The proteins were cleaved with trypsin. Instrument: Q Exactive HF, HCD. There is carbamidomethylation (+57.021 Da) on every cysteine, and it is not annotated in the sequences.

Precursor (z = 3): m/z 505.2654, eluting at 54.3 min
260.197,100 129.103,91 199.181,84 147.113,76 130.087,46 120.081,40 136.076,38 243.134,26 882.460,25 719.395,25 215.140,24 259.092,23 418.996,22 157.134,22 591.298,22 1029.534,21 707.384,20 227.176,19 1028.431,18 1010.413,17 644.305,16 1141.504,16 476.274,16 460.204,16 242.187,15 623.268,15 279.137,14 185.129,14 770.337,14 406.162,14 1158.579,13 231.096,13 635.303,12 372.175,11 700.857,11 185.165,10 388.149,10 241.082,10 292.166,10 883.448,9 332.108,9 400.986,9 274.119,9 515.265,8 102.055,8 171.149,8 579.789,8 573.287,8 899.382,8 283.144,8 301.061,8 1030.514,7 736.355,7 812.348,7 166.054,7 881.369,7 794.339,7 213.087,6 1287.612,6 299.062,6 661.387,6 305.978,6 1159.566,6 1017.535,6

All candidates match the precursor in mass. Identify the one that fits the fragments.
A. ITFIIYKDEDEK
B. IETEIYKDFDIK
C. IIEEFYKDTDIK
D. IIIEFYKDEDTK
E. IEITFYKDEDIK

C, that is, IIEEFYKDTDIK. Tally of matched b and y ions: 3 for A, 4 for B, 14 for C, 5 for D and 6 for E.

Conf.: almost certain
Interpreted peaks: 102.055 immonium E | 120.081 immonium F | 129.103 y1-H2O | 130.087 y1-NH3 | 136.076 immonium Y | 147.113 y1 | 199.181 a2 | 215.140 int IE-CO | 227.176 b2 | 241.082 int EE-H2O | 242.187 y2-H2O | 243.134 int IE | 259.092 int EE | 260.197 y2 | 292.166 int YK | 332.108 int DTD | 372.175 int IEE | 388.149 int EEF-H2O | 406.162 int EEF | 460.204 int KDTD | 476.274 y4 | 515.265 y8(2+) | 573.287 y5-H2O | 579.789 y9(2+) | 591.298 y5 | 635.303 y10-H2O(2+) | 644.305 y10(2+) | 700.857 y11(2+) | 719.395 y6 | 882.460 y7 | 1029.534 y8 | 1158.579 y9 | 1287.612 y10